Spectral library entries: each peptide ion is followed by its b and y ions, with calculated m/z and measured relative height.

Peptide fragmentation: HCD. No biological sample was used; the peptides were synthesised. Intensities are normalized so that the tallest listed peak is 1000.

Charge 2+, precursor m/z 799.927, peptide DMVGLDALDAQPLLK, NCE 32
[147.113]=108 = y1
[247.075]=923 = b2
[260.197]=120 = y2
[346.143]=154 = b3
[373.281]=33 = y3
[403.165]=261 = b4
[470.334]=1000 = y4
[516.249]=67 = b5
[598.392]=66 = y5
[631.276]=26 = b6
[669.429]=246 = y6
[676.893]=16 = y13^2
[702.313]=73 = b7
[784.456]=435 = y7
[815.397]=17 = b8
[897.540]=355 = y8
[968.578]=370 = y9
[1001.461]=20 = b10
[1083.604]=617 = y10
[1196.688]=97 = y11
[1253.710]=509 = y12
[1352.778]=63 = y13

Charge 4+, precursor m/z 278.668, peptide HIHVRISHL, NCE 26
[132.102]=496 = y1
[194.608]=288 = b3^2
[251.150]=955 = b2
[269.161]=99 = y2
[281.836]=58 = b7^3
[287.840]=138 = y7^3
[313.193]=127 = y5^2
[322.193]=1000 = b5^2
[327.523]=96 = b8^3
[356.193]=73 = y3
[362.727]=477 = y6^2
[378.735]=205 = b6^2
[388.209]=137 = b3
[422.251]=815 = b7^2
[431.256]=114 = y7^2

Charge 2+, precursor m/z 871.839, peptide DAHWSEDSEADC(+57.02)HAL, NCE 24
[324.130]=1000 = b3
[340.198]=205 = y3
[500.229]=366 = y4
[510.210]=438 = b4
[597.242]=156 = b5
[615.255]=102 = y5
[686.293]=117 = y6
[710.278]=50 = y12^2
[726.284]=82 = b6
[770.773]=604 = b13^2
[778.807]=973 = y13^2
[806.292]=869 = b14^2
[814.326]=255 = y14^2
[815.335]=146 = y7
[841.311]=226 = b7
[902.367]=182 = y8
[928.343]=58 = b8
[1017.394]=144 = y9
[1057.386]=120 = b9
[1128.423]=122 = b10
[1146.437]=143 = y10
[1233.469]=639 = y11
[1243.450]=210 = b11
[1403.480]=110 = b12
[1419.548]=501 = y12

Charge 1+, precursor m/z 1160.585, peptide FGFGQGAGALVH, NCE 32
[156.077]=1000 = y1
[255.145]=609 = y2
[352.166]=173 = b3
[368.229]=294 = y3
[409.187]=147 = b4
[439.266]=308 = y4
[496.288]=614 = y5
[537.246]=293 = b5
[567.325]=182 = y6
[624.346]=462 = y7
[665.304]=254 = b7
[722.326]=137 = b8
[793.363]=647 = b9
[809.426]=333 = y9
[906.447]=448 = b10
[1005.515]=280 = b11

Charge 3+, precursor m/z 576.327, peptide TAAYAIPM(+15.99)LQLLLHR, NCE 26
[173.092]=454 = b2
[175.119]=31 = y1
[244.129]=209 = b3
[269.677]=2 = y4^2
[312.178]=38 = y2
[326.219]=3 = y5^2
[407.193]=28 = b4
[425.262]=47 = y3
[446.790]=4 = y7^2
[478.230]=34 = b5
[520.308]=11 = y8^2
[538.346]=47 = y4
[568.834]=1000 = y9^2
[591.314]=21 = b6
[625.376]=170 = y10^2
[651.430]=43 = y5
[660.895]=185 = y11^2
[742.426]=189 = y12^2
[777.945]=271 = y13^2
[779.489]=51 = y6
[813.463]=16 = y14^2
[835.402]=3 = b8
[892.573]=32 = y7
[948.486]=2 = b9
[1039.608]=12 = y8
[1136.661]=276 = y9
[1249.745]=6 = y10
[1320.782]=3 = y11

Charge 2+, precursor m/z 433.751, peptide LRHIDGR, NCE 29
[175.119]=107 = y1
[232.140]=1000 = y2
[270.192]=70 = b2
[299.159]=143 = y5^2
[318.185]=18 = b5^2
[347.167]=19 = y3
[407.251]=16 = b3
[460.251]=34 = y4
[520.335]=19 = b4
[597.310]=192 = y5
[635.362]=722 = b5
[692.384]=15 = b6

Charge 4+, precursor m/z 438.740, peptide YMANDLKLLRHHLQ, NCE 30
[147.076]=853 = y1
[260.160]=370 = y2
[295.111]=197 = b2
[348.886]=22 = y8^3
[366.148]=51 = b3
[386.580]=219 = y9^3
[397.219]=225 = y3
[402.235]=64 = y6^2
[424.923]=47 = y10^3
[458.777]=366 = y7^2
[462.937]=274 = y11^3
[486.616]=722 = y12^3
[522.825]=478 = y8^2
[530.296]=360 = y13^3
[534.278]=86 = y4
[579.367]=456 = y9^2
[595.218]=48 = b5
[636.880]=618 = y10^2
[678.366]=36 = b11^2
[690.379]=124 = y5
[693.902]=983 = y11^2
[729.420]=1000 = y12^2
[803.464]=144 = y6
[916.548]=152 = y7
[1044.642]=61 = y8

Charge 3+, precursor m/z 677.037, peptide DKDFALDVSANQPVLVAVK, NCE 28
[147.113]=101 = y1
[244.129]=29 = b2
[246.181]=34 = y2
[317.218]=170 = y3
[359.156]=35 = b3
[363.250]=217 = y7^2
[403.190]=44 = b7^2
[416.287]=68 = y4
[452.724]=31 = b8^2
[484.300]=24 = y9^2
[496.240]=49 = b9^2
[506.225]=40 = b4
[529.371]=71 = y5
[577.262]=89 = b5
[588.780]=49 = b11^2
[628.439]=90 = y6
[652.810]=152 = b12^2
[690.346]=197 = b6
[725.492]=1000 = y7
[805.373]=291 = b7
[807.412]=27 = b15^2
[853.551]=108 = y8
[892.465]=23 = b17^2
[904.441]=129 = b8
[967.594]=138 = y9
[991.473]=83 = b9
[1038.631]=41 = y10
[1062.510]=86 = b10
[1125.663]=65 = y11
[1176.553]=50 = b11
[1304.612]=34 = b12

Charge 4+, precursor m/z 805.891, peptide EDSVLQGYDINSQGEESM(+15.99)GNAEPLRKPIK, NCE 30
[147.113]=172 = y1
[245.077]=157 = b2
[332.109]=267 = b3
[357.250]=367 = y3
[426.295]=97 = y7^2
[431.177]=216 = b4
[485.345]=112 = y4
[544.261]=151 = b5
[611.867]=192 = y11^2
[641.446]=90 = y5
[672.320]=138 = b6
[685.385]=127 = y12^2
[728.901]=221 = y13^2
[738.711]=46 = y20^3
[793.422]=229 = y14^2
[851.583]=714 = y7
[857.943]=144 = y15^2
[886.454]=1000 = y16^2
[950.483]=195 = y17^2
[980.625]=141 = y8
[993.999]=312 = y18^2
[1007.432]=169 = b9
[1025.484]=53 = b28^3
[1051.021]=346 = y19^2
[1107.563]=118 = y20^2
[1120.516]=60 = b10
[1165.076]=71 = y21^2
[1222.727]=139 = y11
[1246.608]=64 = y22^2
[1275.119]=110 = y23^2

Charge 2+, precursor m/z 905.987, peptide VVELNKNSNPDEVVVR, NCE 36
[175.119]=318 = y1
[199.144]=732 = b2
[274.187]=103 = y2
[328.187]=634 = b3
[373.256]=167 = y3
[441.271]=51 = b4
[472.324]=182 = y4
[555.314]=24 = b5
[601.367]=556 = y5
[628.833]=153 = y11^2
[683.409]=24 = b6
[685.855]=89 = y12^2
[716.394]=66 = y6
[742.397]=60 = y13^2
[797.452]=72 = b7
[806.918]=57 = y14^2
[813.446]=877 = y7
[856.452]=14 = y15^2
[927.489]=296 = y8
[998.527]=24 = b9
[1014.521]=716 = y9
[1128.564]=1000 = y10
[1256.659]=351 = y11
[1370.702]=306 = y12
[1483.786]=64 = y13
[1612.829]=59 = y14

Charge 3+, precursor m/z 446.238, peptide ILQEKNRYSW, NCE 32
[205.097]=416 = y1
[227.175]=105 = b2
[292.129]=282 = y2
[427.219]=135 = y6^2
[441.761]=34 = b7^2
[455.193]=19 = y3
[491.741]=99 = y7^2
[555.770]=254 = y8^2
[611.294]=181 = y4
[612.312]=1000 = y9^2
[725.337]=655 = y5
[853.432]=628 = y6
[982.474]=934 = y7
[1110.533]=72 = y8

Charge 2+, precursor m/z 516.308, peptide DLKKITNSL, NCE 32
[132.102]=517 = y1
[219.134]=1000 = y2
[229.118]=429 = b2
[333.177]=106 = y3
[350.224]=54 = b6^2
[357.213]=119 = b3
[402.253]=408 = y7^2
[407.245]=115 = b7^2
[434.225]=135 = y4
[450.761]=292 = b8^2
[458.795]=817 = y8^2
[485.308]=321 = b4
[547.309]=75 = y5
[598.392]=366 = b5
[675.404]=718 = y6
[699.440]=333 = b6
[803.499]=969 = y7
[813.483]=234 = b7
[900.515]=162 = b8

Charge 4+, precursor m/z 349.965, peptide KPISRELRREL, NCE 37
[132.102]=77 = y1
[287.177]=1000 = y4^2
[343.719]=483 = y5^2
[353.540]=123 = y8^3
[391.235]=99 = y9^3
[417.246]=178 = y3
[423.586]=368 = y10^3
[426.271]=61 = b4
[529.807]=222 = y8^2
[586.349]=79 = y9^2

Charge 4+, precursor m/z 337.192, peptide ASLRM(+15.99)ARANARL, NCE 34
[132.102]=224 = y1
[159.076]=222 = b2
[288.203]=114 = y2
[350.714]=170 = y6^2
[358.870]=413 = y9^3
[359.240]=340 = y3
[386.233]=1000 = y7^2
[396.565]=99 = y10^3
[425.575]=394 = y11^3
[459.751]=129 = y8^2
[473.283]=482 = y4
[494.261]=67 = b9^2
[529.780]=186 = b10^2
[544.320]=810 = y5
[575.297]=51 = b5